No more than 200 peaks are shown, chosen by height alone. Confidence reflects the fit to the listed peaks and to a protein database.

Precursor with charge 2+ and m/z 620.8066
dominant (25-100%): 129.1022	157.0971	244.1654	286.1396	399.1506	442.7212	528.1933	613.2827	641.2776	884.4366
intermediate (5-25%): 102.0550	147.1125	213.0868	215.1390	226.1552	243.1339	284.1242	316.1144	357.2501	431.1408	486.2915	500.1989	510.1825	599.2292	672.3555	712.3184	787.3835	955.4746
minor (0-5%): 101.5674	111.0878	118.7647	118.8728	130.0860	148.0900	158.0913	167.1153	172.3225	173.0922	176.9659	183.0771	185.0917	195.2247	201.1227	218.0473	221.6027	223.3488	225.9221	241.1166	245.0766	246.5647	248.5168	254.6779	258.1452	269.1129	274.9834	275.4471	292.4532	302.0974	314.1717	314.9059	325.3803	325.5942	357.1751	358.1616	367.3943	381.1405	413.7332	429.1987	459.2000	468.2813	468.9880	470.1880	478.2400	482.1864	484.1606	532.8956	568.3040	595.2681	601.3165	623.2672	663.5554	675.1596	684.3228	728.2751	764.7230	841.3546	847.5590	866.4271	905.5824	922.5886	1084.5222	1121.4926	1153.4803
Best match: (carb)-LEAPDADELPK (almost certain, 99%)
Molecular formula: C53H85N13O21; Precursor error: +0.3 ppm; Protein: Aconitate hydratase, mitochondrial (ACO2, Q99798); Position in protein: 524-534; Species: Homo sapiens; Measured neutral mass: 1239.599 Da; Residues whose order the peaks leave open: none
Labelled peaks:
ion	m/z
immonium E	102.0550
a_1	129.1022
y_1-17	130.0860
y_1	147.1125
b_1	157.0971
PD-28 internal	185.0917
PD internal	213.0868
EL-28 internal	215.1390
y_2-18	226.1552
EL internal	243.1339
y_2	244.1654
DE internal	245.0766
a_2	258.1452
APD internal	284.1242
b_2	286.1396
DAD internal	302.0974
ADE internal	316.1144
b_3	357.1751
y_3	357.2501
DEL internal	358.1616
PDAD internal	399.1506
ADEL internal	429.1987
DADE internal	431.1408
y_8^2	442.7212
y_4-18	468.2813
y_9^2	478.2400
y_4	486.2915
PDADE internal	528.1933
y_5	601.3165
PDADEL internal	641.2776
y_6	672.3555
y_7	787.3835
y_8-18	866.4271
y_8	884.4366
y_9	955.4746
y_10	1084.5222

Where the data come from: In terms of species, the sample is from Homo sapiens. Sample details: clinical group: histologically normal; time: adult; material: adrenal gland; extract: basic reversed-phase peptide fractionation; method: basic reversed-phase fractionation, LTQ Orbitrap Velos; fraction: 31. The proteins had been digested by trypsin. The experiment used HCD for fragmentation.